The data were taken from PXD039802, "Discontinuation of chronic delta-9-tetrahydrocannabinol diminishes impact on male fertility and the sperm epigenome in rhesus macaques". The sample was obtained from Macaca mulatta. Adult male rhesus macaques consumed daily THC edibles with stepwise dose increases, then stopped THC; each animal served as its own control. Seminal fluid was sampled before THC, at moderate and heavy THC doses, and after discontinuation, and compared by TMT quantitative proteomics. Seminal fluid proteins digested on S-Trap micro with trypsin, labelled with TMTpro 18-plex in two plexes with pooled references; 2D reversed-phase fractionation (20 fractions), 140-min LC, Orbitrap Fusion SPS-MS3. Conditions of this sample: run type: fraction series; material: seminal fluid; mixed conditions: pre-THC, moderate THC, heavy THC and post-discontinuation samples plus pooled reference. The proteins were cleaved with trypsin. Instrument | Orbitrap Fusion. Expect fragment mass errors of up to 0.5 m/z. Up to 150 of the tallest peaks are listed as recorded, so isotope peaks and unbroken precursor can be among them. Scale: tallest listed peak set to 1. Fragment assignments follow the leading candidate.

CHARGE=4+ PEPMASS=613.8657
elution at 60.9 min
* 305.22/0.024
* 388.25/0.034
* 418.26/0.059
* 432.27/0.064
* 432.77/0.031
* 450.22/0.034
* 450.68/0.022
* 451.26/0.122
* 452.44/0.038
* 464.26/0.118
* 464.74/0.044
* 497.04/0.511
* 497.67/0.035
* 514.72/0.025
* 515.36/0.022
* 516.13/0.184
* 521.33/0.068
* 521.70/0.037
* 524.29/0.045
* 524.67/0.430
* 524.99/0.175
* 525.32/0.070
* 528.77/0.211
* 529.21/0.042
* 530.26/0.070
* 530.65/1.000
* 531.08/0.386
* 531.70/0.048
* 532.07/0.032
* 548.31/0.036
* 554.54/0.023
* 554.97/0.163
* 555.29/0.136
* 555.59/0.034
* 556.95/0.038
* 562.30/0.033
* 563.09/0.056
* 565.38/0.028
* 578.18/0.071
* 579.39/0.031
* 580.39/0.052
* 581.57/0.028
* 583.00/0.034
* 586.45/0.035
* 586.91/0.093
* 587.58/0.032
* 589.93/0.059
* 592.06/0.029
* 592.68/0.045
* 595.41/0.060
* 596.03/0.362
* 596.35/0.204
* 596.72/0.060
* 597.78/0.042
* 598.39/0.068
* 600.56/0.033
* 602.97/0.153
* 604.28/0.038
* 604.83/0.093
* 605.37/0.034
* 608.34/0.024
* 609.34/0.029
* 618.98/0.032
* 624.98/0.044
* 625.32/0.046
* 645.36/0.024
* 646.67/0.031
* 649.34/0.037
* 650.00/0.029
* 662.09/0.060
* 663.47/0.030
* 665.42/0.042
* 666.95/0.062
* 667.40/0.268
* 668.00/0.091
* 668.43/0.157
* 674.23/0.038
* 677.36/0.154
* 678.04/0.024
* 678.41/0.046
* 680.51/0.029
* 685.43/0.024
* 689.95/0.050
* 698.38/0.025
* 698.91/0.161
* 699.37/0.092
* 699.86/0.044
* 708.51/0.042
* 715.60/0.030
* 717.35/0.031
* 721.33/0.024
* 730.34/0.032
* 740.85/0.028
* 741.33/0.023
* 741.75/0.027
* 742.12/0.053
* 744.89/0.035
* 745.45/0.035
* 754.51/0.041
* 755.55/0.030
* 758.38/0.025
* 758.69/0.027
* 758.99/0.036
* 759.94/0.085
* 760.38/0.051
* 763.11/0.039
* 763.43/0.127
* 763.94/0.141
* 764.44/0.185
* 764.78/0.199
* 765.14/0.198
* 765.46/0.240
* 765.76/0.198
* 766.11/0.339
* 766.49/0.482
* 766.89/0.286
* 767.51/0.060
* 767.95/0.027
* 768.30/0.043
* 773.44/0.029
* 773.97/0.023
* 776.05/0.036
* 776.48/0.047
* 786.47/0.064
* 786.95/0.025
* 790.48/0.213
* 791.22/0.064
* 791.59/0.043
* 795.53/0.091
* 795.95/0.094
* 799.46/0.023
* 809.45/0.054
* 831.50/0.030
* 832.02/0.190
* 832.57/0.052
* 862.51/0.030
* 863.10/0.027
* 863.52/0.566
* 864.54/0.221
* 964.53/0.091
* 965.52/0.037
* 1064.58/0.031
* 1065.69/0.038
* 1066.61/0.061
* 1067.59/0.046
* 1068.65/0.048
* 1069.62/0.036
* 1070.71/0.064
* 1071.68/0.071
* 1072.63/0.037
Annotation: 418.26 (b1), 451.26 (y1), 452.44 (y1 iso1), 464.26 (b5(2+)), 497.04 (b7(3+)), 528.77 (b6(2+)), 530.65 (b8(3+)), 555.29 (y9(3+)), 580.39 (y2), 596.03 (b10(3+)), 667.40 (y3), 677.36 (b3), 698.91 (y7(2+)), 763.94 (y8(2+)), 766.49 (y4), 790.48 (b4), 795.95 (b8(2+)), 832.02 (y9(2+)), 863.52 (y5), 864.54 (y5 iso1), 964.53 (y6), 965.52 (y6 iso1)
Possible identities:
1. [TMTpro]-LC[Carbamidomethyl]VLHEK[TMTpro]TPVSEK[TMTpro] (99%)
PTMs: a TMTpro tag on the N-terminus, carbamidomethylation on C2, a TMTpro tag on K7 and a TMTpro tag on K13 | Elemental formula: C91[13C]21H189N21[15N]6O30S | Error: -0.2 ppm